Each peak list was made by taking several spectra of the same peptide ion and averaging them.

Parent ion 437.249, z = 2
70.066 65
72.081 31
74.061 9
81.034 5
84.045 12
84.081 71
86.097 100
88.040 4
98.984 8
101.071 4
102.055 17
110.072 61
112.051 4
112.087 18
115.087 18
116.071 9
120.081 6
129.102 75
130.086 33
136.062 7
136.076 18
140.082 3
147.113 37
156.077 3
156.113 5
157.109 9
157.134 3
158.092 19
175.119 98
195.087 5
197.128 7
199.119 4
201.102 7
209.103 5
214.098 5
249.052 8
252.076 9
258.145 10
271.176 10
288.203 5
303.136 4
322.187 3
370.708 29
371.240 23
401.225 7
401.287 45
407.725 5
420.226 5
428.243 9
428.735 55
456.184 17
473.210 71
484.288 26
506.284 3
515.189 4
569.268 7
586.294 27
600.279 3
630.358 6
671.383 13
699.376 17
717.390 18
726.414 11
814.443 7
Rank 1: RSNDILR [near certain]
Mods: none | Chemical formula: C35H64N14O12 | Calculated monoisotopic mass: 872.4828 Da | Intensity explained: 44% | Stretches of unproven order: N3-D4
Explained peaks: {"86.10": "imm L/I", "175.12": "y1", "473.21": "b4", "428.74": "prec-NH3^2", "401.29": "y3", "586.29": "b5", "158.09": "y1-NH3", "717.39": "y6", "112.09": "imm R-NH3", "699.38": "b6", "456.18": "b4-NH3", "671.38": "a6", "271.18": "y2-NH3", "157.11": "y1-H2O", "428.24": "prec-H2O^2", "569.27": "b5-NH3", "630.36": "y5", "288.20": "y2", "88.04": "imm D"}

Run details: Material from Escherichia coli was analysed. The data were collected using HCD fragmentation.